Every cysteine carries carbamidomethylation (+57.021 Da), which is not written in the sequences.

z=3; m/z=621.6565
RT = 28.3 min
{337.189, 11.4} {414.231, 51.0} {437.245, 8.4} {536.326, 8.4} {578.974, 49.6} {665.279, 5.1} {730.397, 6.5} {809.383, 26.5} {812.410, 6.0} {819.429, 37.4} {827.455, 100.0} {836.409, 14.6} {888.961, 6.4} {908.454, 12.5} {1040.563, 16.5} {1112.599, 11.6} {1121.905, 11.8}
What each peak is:
* 337.19 = y5^2+
* 414.23 = y7^2+
* 437.25 = y3
* 536.33 = y4
* 730.40 = y6
* 819.43 = y16^2+
* 827.46 = y7
* 836.41 = b18-17^2+
* 1040.56 = y10
Interpretation: AGPPTAEQAGGVPGHVVYR (90%)
Share of listed intensity explained: 66% | Cleavages seen: 7 of 18 | Observed mass: 1861.948 Da | Order not fixed by the main ion series: A1-P3, P4-A9, G10-V12, V17-R19

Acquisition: This one is from Arabidopsis thaliana. Sample details: strain: Col-0; time: 2.5 weeks growth; medium: soil, 16 hour photoperiod. enzyme=trypsin. Data acquired on Q Exactive.